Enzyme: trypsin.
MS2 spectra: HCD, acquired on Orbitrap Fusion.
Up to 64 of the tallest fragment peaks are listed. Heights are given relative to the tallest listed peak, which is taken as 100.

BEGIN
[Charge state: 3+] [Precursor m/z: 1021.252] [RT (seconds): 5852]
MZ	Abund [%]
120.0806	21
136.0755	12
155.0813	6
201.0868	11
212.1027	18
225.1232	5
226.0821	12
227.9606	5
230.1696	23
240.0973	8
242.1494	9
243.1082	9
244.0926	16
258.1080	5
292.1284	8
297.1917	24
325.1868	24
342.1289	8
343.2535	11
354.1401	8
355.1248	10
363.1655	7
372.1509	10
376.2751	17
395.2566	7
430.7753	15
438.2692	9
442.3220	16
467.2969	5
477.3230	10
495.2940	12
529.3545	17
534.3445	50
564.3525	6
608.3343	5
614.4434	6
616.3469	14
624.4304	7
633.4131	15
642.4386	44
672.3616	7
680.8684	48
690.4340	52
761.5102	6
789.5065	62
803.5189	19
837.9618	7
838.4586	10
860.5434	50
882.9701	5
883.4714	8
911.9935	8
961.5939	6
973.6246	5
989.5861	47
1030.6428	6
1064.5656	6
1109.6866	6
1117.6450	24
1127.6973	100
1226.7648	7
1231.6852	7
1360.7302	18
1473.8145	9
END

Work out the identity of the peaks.
376.28 [y1 +K(tmt)] | 477.32 [y2 +T] | 534.34 [y3 +G] | 633.41 [y4 +V] | 690.43 [y5 +G] | 803.52 [y6 +I] | 973.62 [y8 +GL] | 1030.64 [y9 +G] | 1127.70 [y10 +P] | 564.35 [y10 2+] | 1226.76 [y11 +V] | 343.25 [b1 +(tmt)-I] | 442.32 [b2 +V] | 529.35 [b3 +S] | 642.44 [b4 +L] | 789.51 [b5 +F] | 860.54 [b6 +A] | 989.59 [b7 +E] | 1117.65 [b8 +Q] | 1231.69 [b9 +N] | 1360.73 [b10 +E] | 1473.81 [b11 +L] | 1109.69 [y10-H2O] | 624.43 [b4-H2O] | 614.44 [a4] | 761.51 [a5] | 961.59 [a7] | 155.08 [int(PG)] | 201.09 [int(AE)] | 212.10 [int(PGG)] | 226.08 [int(NE-H2O)] | 240.10 [int(EQ-H2O)] | 242.15 [int(LQ)] | 243.11 [int(QN)] | 244.09 [int(NE)] | 258.11 [int(EQ)] | 292.13 [int(QY)] | 325.19 [int(AVPG)] | 354.14 [int(EQN-H2O)] | 363.17 [int(QYA)] | 372.15 [int(EQN)] | 438.27 [int(PGGLI)] | 495.29 [int(PGGLIG)] | 120.08 [immonium F] | 136.08 [immonium Y] | 230.17 [tag ion]

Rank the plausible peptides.
- (tmt)-IVSLFAEQNELQYAVPGGLIGVGTK(tmt) [99%]

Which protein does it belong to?
Eukaryotic translation initiation factor 2 subunit 3 (eIF2gamma, Q24208), residues 317 to 341.